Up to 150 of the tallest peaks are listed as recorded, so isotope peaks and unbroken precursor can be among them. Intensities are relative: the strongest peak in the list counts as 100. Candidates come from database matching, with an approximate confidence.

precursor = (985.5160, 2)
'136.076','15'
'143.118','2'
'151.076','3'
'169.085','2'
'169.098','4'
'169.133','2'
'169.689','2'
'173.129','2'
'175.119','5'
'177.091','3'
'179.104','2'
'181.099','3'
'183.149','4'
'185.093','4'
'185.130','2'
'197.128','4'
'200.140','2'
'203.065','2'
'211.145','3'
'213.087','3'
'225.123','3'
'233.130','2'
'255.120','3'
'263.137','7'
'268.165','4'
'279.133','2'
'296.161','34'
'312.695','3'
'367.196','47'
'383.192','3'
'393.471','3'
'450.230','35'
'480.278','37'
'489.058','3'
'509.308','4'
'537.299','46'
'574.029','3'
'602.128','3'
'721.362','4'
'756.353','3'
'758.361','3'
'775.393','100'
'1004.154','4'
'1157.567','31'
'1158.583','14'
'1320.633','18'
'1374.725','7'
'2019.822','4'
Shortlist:
  (pyro)-QIAALGIYPAVDPLDSTSR, probability 0.99
Theoretical neutral mass: 1969.0157 Da | Precursor mass error: +0.9 ppm | Share of listed intensity explained: 82% | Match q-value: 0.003 | Protein match: ATP synthase subunit beta (atpD, A0A521G3N4) | Protein positions: 331-349 | Stretches of unproven order: Q1-I2, P9-D12, P13-D15, S16-S18
Peak assignments: 136.076 is Y immonium, 169.098 is internal PA, 175.119 is y1, 183.149 is internal PL-CO, 185.093 is internal DP-CO, 197.128 is a2, 203.065 is internal DS, 211.145 is internal PL, 213.087 is internal DP, 225.123 is b2, 268.165 is a3, 279.133 is b3-NH3, 296.161 is b3, 367.196 is b4, 383.192 is internal PAVD, 450.230 is y4, 480.278 is b5, 509.308 is a6, 537.299 is b6, 758.361 is y7-NH3, 775.393 is y7, 1157.567 is y11, 1320.633 is y12

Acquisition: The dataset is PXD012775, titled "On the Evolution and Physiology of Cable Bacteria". The sample comes from Candidatus Electronema. The sample: material: freshwater sediment enrichment lysate. Proteolytic enzyme: trypsin. What were the spectra measured on? Q Exactive. Fragment m/z values are singly charged equivalents where a charge could be assigned, and as recorded otherwise.